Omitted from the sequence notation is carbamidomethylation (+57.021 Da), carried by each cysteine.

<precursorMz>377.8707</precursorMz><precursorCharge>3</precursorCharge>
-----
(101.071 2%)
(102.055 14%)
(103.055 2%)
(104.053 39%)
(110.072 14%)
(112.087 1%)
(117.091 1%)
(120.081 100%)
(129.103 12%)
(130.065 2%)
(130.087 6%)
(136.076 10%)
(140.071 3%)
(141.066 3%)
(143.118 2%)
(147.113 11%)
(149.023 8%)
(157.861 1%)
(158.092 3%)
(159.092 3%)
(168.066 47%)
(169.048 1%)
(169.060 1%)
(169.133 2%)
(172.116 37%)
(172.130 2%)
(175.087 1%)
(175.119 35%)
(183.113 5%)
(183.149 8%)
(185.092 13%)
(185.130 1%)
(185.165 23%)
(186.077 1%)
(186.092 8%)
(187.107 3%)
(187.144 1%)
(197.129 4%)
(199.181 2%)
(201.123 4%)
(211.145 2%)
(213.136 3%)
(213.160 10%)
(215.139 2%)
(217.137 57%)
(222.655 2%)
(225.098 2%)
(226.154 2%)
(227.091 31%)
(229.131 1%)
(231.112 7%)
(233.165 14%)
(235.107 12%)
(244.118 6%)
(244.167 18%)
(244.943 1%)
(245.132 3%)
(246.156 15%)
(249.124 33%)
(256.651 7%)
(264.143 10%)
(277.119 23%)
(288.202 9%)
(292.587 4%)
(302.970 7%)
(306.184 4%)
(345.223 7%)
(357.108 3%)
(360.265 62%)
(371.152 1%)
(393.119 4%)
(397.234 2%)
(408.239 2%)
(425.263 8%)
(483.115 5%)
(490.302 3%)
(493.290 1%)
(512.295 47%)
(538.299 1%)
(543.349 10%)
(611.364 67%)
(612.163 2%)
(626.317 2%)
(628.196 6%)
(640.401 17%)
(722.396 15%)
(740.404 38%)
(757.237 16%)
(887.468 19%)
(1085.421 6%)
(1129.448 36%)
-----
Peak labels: y1 +R 175.12 | y2 +L 288.20 | y3 +H 425.26 | y3^2+ 213.14 | y4 +S 512.30 | y4^2+ 256.65 | y5 +V 611.36 | y5^2+ 306.18 | y6 +E 740.40 | y7 +F 887.47 | b2 +MI 245.13 | y1-17 158.09 | y3-17 408.24 | y6-18 722.40 | a2 217.14 | internal VS 187.11 | internal SH 225.10 | internal FE-28 249.12 | internal FE 277.12 | imm(E) 102.06 | imm(M) 104.05 | imm(H) 110.07 | imm(R-17) 112.09 | imm(F) 120.08
Likeliest peptide: MIFEVSHLR [99%]
Modified residues: none | Chemical formula: C51H82N14O13S | Monoisotopic mass: 1130.5906 Da | Precursor mass error: -0.3 ppm | Taxon: Trypanosoma brucei | Precursor neutral mass: 1130.590 Da

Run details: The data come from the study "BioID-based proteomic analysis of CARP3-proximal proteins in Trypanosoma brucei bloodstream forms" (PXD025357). Sample: Trypanosoma brucei. Sample conditions: material: cells; time: bloodstream form. Proteins were proteolysed with trypsin. Instrument = Q Exactive. The software merged each recognised isotope cluster into one peak at charge 1.